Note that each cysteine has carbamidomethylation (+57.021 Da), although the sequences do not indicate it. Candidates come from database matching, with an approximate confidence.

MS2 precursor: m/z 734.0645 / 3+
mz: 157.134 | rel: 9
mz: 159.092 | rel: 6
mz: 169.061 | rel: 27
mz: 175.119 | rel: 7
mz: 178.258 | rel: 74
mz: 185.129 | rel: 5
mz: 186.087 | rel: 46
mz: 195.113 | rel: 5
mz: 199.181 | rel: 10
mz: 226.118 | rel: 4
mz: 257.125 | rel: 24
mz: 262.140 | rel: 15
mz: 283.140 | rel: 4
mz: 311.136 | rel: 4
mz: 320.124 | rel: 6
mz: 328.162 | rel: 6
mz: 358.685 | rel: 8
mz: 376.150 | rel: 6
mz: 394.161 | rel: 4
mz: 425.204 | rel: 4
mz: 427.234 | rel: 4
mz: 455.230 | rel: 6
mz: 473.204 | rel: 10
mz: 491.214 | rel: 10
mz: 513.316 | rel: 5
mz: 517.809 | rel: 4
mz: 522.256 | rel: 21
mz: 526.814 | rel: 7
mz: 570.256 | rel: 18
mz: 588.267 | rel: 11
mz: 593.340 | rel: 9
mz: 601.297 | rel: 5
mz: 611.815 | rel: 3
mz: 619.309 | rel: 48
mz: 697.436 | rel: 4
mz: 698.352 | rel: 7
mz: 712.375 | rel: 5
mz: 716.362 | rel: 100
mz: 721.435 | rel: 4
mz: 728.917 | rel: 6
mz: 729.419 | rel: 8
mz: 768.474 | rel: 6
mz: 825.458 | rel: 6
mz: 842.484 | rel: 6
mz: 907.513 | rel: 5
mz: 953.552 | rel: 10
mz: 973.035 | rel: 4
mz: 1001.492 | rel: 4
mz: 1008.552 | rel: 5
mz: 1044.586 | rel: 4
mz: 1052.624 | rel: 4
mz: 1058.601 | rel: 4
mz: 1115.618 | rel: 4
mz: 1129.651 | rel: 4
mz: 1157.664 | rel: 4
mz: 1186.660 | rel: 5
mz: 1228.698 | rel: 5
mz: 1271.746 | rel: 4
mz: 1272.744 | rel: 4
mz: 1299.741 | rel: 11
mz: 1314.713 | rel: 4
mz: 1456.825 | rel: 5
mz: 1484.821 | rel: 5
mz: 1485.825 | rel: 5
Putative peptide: GQAALDRLKVFDGIPPPYDK 99%
Calculated monoisotopic mass: 2199.1688 Da | Error: +1.3 ppm | Share of listed intensity explained: 64% | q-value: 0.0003 | Source protein: Large ribosomal subunit protein uL13 (RPL13A, P40429) | Taxon: Homo sapiens | Precursor neutral mass: 2199.172 Da | Order not shown by the fragments: G1-Q2, L5-R7, G13-I14, D19-K20
Annotated peaks: 262.14 y2; 425.20 y3; 522.26 y4; 619.31 y5; 716.36 y6; 358.69 y6++; 1001.49 y9; 186.09 b2; 257.13 b3; 328.16 b4; 712.38 b7; 825.46 b8; 953.55 b9; 1052.62 b10; 526.81 b10++; 1314.71 b12; 1484.82 b14; 601.30 y5-H2O; 698.35 y6-H2O; 169.06 b2-NH3; 311.14 b4-NH3; 517.81 b10-H2O++; 1456.83 a14; 157.13 internal-AL-CO; 185.13 internal-AL; 195.11 internal-PP; 320.12 internal-FDG; 376.15 internal-PYD; 455.23 internal-PPPY; 473.20 internal-PPYD; 513.32 internal-DRLK; 570.26 internal-PPPYD; 1485.83 b14 M+1

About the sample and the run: The material is from Homo sapiens. The study repurposes the cardiac glycoside Lanatoside C (Lac) as an inhibitor of the FOXP3/RUNX1 complex in regulatory T cells. Lac causes proteasomal degradation of RUNX1. To find the E3 ligase responsible, HEK293T cells expressing tagged RUNX1 were treated with MG132 and Lac, and RUNX1 immunoprecipitates (with IgG control) were analysed by IP-MS in three biological replicates. Cleaved with trypsin. Spectra were acquired by HCD fragmentation; the instrument was Orbitrap Fusion Lumos.